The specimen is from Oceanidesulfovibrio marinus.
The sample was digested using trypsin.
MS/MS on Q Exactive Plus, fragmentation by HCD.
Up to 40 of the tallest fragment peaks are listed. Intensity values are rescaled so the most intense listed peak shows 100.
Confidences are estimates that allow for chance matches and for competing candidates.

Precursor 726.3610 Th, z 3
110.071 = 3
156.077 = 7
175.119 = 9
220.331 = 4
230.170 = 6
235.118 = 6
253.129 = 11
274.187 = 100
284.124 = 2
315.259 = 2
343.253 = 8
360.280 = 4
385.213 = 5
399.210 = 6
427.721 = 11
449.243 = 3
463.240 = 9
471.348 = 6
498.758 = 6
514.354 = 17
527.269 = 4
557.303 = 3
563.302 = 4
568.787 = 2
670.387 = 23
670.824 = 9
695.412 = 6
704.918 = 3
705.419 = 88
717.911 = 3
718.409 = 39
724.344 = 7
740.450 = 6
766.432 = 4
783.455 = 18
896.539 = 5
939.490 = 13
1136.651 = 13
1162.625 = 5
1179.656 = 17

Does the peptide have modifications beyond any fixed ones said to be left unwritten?
Yes, it carries a TMT 6/10/11-plex tag on the N-terminus and carbamidomethylation on C17.

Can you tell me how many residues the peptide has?
It contains 19 residues.

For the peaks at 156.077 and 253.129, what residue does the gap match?
The match is proline (P): gap 97.052, residue mass 97.053.

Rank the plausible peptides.
(+229.16)-EFGPHGAAGTGELPLTC(+57.02)PH
Assignment confidence: 0.99
Alternative assignments: none found

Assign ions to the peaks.
253.129 [y2] | 427.721 [b6(2+)] | 463.240 [b7(2+)] | 670.824 [b12(2+)] | 156.077 [y1] | 724.344 [y6] | 230.170 [cleaved tag] | 399.210 [b5(2+)] | 498.758 [b8(2+)] | 235.118 [y2-H2O] | 563.302 [b3] | 527.269 [b9(2+)] | 110.071 [imm H] | 568.787 [b10-H2O(2+)]